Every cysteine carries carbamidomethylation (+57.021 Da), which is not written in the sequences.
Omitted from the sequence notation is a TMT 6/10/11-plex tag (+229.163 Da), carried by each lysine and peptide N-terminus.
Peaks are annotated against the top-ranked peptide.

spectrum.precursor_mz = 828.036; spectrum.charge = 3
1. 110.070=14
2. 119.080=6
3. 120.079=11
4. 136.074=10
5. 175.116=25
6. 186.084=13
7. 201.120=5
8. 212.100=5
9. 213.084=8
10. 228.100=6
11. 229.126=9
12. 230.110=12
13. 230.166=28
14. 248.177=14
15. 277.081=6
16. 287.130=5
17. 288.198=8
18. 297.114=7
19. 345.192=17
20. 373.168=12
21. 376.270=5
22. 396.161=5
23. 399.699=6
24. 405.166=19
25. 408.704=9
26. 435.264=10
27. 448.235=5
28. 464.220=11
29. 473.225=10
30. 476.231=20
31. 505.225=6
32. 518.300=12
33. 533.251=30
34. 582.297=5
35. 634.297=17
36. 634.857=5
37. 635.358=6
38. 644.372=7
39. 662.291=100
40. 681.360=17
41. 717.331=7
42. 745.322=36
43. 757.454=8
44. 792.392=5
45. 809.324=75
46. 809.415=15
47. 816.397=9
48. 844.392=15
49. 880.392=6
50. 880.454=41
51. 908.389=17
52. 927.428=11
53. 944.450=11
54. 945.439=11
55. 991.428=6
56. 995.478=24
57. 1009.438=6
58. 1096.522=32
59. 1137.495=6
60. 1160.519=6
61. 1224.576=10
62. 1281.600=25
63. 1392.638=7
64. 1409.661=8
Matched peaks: 175.12 = y(1), 288.20 = y(2), 435.26 = y(3), 582.30 = y(4), 944.45 = y(7), 1160.52 = y(9), 345.19 = b(1), 476.23 = b(2), 533.25 = b(3), 662.29 = b(4), 809.32 = b(5), 908.39 = b(6), 1009.44 = b(7), 1137.50 = b(8), 518.30 = y(4)-CH4SO, 681.36 = y(5)-CH4SO, 809.42 = y(6)-CH4SO, 880.45 = y(7)-CH4SO, 927.43 = y(7)-NH3, 464.22 = y(7)-NH3^2, 995.48 = y(8)-CH4SO, 1096.52 = y(9)-CH4SO, 1224.58 = y(10)-CH4SO, 1281.60 = y(11)-CH4SO, 1409.66 = y(12)-CH4SO, 745.32 = b(5)-CH4SO, 844.39 = b(6)-CH4SO, 945.44 = b(7)-CH4SO, 991.43 = b(7)-H2O, 448.24 = a(2), 634.30 = a(4), 880.39 = a(6), 186.08 = int. QG, 201.12 = int. VT, 212.10 = int. TQ-H2O, 230.11 = int. TQ, 277.08 = int. EM(+15.99), 287.13 = int. TQG, 120.08 = immonium F, 136.07 = immonium Y, 230.17 = tag ion
Likeliest peptide: DMGEM(+15.99)VTQGQTDAQYM(+15.99)FLR
Chance of being right: 98%
Alternatives: -
Mods: oxidation on M5 and oxidation on M16; Molecular formula: C101[13C]4H165N26[15N]O36S3; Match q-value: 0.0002; Protein: Spectrin beta chain, non-erythrocytic 1 (Sptbn1, Q62261); Organism: Mus musculus; Measured neutral mass: 2481.086 Da

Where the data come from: The sample material stems from Mus musculus. Sample conditions: run type: fraction series; material: striatum; mixed conditions: vehicle + L-dopa and sitagliptin + L-dopa; fraction: fraction 07. Digestion: trypsin. Fragment spectra were generated by HCD and measured on Orbitrap Exploris 240.